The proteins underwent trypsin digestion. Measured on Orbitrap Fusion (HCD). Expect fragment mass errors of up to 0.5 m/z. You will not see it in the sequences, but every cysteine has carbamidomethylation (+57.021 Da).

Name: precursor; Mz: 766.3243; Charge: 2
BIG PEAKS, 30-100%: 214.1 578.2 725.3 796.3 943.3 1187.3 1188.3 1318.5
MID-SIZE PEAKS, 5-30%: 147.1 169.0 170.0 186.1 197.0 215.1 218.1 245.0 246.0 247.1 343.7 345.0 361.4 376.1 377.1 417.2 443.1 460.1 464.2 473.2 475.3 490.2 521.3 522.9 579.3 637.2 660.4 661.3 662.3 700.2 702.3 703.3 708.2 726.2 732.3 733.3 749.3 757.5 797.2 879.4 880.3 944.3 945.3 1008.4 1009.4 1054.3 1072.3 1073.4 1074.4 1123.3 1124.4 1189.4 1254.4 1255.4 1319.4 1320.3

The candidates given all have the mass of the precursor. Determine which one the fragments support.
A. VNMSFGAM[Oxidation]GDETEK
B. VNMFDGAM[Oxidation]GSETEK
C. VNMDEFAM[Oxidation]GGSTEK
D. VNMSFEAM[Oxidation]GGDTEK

C
Matched b and y ions stand at 7 for A, 7 for B, 14 for C and 8 for D.

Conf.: 99%
Assignments:
mz,ion
147.1,y1
186.1,a2
197.0,b2-NH3
214.1,b2
345.0,b3
377.1,y3
443.1,b4-NH3
460.1,b4
464.2,y4
521.3,y5
578.2,y6
579.3,y6 M+1
708.2,a6 or y7-NH3
725.3,y7
726.2,y7 M+1
757.5,precursor-H2O++
796.3,y8
797.2,y8 M+1
943.3,y9
944.3,y9 M+1
1054.3,y10-H2O
1072.3,y10
1187.3,y11
1188.3,y11 M+1
1318.5,y12
1319.4,y12 M+1